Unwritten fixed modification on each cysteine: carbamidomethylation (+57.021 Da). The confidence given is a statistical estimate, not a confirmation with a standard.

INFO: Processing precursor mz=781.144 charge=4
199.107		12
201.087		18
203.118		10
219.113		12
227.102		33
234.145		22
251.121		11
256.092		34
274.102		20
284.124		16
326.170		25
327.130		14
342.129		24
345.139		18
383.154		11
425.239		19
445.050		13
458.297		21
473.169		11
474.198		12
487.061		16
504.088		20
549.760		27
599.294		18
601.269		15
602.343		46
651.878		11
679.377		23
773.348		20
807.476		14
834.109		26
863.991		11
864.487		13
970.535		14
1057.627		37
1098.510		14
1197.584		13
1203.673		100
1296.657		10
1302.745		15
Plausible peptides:
1. GSEAFMPEDMKTAPEVVVPDALKGAAFVSK (prob. 90%)
Formula: C139H221N33O44S2
Backbone bonds with an ion: 8 of 29
Protein: Putrescine-binding periplasmic protein (potD, Q5LT08)
Measured neutral mass: 3120.547 Da
Residues the ladder does not order: G1-E3, F5-A13, P14-V17, P19-L22, G24-V28, S29-K30
Explained peaks:
y12	1203.67
y12 2+	602.34
b3-H2O	256.09
int(PE)	227.10
int(PEV)	326.17
int(PED)	342.13
y7	679.38
y2	234.15
b3	274.10
int(PEVV)	425.24
int(EA)	201.09
b4	345.14
int(PDA)	284.12
int(PEDMK)	601.27
y13	1302.75
b4-H2O	327.13
y8	807.48
y17 2+ iso1	864.49
int(PE-CO)	199.11
b5-H2O	474.20
int(AF)	219.11
int(MPED)	473.17
y13 2+	651.88
y17 2+	863.99

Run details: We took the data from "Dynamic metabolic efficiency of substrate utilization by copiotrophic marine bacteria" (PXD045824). Organisms in this study: Alteromonas macleodii and Ruegeria pomeroyi DSS-3. Conditions of this sample: strain: DSS-3; material: cells; medium: glucose + acetate. The digest was prepared with trypsin. Tandem mass spectra were obtained on Orbitrap Fusion.